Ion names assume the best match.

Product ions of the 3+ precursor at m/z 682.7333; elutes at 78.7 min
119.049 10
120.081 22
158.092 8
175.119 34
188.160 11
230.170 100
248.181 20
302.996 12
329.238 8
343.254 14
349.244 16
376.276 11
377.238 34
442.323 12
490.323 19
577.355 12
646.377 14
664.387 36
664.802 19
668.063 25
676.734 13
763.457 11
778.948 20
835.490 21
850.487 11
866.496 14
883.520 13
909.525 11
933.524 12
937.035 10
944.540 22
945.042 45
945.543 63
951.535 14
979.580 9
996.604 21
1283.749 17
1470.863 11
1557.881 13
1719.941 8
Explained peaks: 120.081 imm F, 158.092 y1-NH3, 175.119 y1, 230.170 cleaved tag, 349.244 a1, 377.238 b1, 490.323 b2, 577.355 b3, 646.377 b4-H2O, 664.387 b4, 676.734 precursor-H2O+++, 763.457 b5, 778.948 y12++, 835.490 y13++, 850.487 b6, 866.496 y5-NH3, 883.520 y5, 933.524 b7-H2O, 951.535 b7, 979.580 y6-NH3, 996.604 y6, 1283.749 y9
Sequences that fit:
1) [+229.1629]-FLSSVSTVLTSK[+229.1629]YR	very high
Mods: a TMT 6/10/11-plex tag on the N-terminus and a TMT 6/10/11-plex tag on K12 | Chemical formula: C88[13C]8H158N20[15N]2O26 | Calculated mass: 2045.1927 Da | Precursor mass error: -7.1 ppm | Intensity explained: 59% | Cleavages seen: 10 of 13 | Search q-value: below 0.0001 | Residues the ladder does not order: T10-Y13

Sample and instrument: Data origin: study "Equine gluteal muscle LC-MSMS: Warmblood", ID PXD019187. Taxon: Equus caballus. Conditions of this sample: strain: Warmblood; material: gluteus medius muscle; mixed groups: myofibrillar myopathy and control horses in one TMT10 set; extract: RIPA buffer protein extract, tryptic peptides. Peptides were generated by digestion with trypsin. Acquisition was done on Q Exactive HF.